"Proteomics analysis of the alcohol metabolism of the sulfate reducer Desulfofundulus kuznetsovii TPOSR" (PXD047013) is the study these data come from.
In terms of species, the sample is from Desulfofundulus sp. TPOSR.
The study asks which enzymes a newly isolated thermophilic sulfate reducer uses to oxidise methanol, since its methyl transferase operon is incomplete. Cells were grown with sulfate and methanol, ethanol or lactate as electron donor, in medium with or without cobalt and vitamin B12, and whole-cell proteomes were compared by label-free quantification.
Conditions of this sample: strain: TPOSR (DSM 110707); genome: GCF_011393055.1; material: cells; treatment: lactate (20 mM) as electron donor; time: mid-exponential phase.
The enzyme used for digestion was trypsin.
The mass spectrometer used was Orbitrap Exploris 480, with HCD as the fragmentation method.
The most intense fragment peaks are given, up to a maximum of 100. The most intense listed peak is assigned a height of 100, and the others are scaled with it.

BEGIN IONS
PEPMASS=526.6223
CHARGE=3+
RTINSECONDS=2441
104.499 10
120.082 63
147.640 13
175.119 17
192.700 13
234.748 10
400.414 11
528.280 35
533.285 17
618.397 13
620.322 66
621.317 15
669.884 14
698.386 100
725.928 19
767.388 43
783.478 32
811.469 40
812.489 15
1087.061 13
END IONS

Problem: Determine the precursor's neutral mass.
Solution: 1576.845 Da [(m/z − 1.00728) × 3].

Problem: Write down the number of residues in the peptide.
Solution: A total of 13 residues.

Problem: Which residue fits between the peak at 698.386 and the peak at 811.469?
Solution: The spacing of 113.083 matches leucine or isoleucine (L/I), whose residue mass is 113.084.

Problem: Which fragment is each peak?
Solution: {"y1": 175.119, "y4": 533.285, "y5": 620.322, "y6": 767.388, "b4": 528.280, "b6": 698.386, "b7": 811.469, "a7": 783.478, "imm. F": 120.082}

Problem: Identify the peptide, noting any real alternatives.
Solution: REELLGLFSNFPR
Match confidence: near certain